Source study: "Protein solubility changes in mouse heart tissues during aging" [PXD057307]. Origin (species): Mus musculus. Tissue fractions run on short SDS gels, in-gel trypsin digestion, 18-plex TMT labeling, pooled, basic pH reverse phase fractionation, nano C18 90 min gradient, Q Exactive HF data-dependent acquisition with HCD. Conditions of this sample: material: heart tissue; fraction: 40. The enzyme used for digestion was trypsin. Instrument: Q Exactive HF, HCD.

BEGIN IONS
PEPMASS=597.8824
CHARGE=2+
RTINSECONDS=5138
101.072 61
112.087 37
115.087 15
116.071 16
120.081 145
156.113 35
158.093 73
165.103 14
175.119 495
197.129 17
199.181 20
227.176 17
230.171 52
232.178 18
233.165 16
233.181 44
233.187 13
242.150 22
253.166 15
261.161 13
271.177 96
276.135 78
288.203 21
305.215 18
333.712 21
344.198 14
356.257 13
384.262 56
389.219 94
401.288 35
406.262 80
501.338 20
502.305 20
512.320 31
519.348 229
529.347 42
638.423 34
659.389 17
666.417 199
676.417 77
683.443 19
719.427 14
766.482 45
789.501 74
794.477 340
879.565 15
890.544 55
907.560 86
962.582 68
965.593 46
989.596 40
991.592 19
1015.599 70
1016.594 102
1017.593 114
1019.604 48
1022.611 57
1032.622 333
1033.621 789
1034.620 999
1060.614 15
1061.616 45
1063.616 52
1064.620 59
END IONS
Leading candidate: [TMTpro]-TLFQLLR
Assignment confidence: 0.99
Other possibilities: none close
Chemical formula: C50[13C]7H96N12[15N]2O13
Calculated mass: 1193.7457 Da
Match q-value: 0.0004
Organism: Mus musculus
Order taken from the database: none
Fragment matches:
m/z 101.07: Q immonium
m/z 112.09: R-NH3 immonium
m/z 120.08: F immonium
m/z 158.09: y1-NH3
m/z 175.12: y1
m/z 271.18: y2-NH3
m/z 288.20: y2
m/z 305.22: whole tag
m/z 384.26: y3-NH3
m/z 389.22: LFQ internal
m/z 401.29: y3
m/z 406.26: b1
m/z 501.34: b2-H2O
m/z 502.31: LFQL internal
m/z 512.32: y4-NH3
m/z 519.35: b2
m/z 529.35: y4
m/z 638.42: a3
m/z 659.39: y5-NH3
m/z 666.42: b3
m/z 676.42: y5
m/z 766.48: a4
m/z 789.50: y6
m/z 794.48: b4
m/z 879.57: a5
m/z 907.56: b5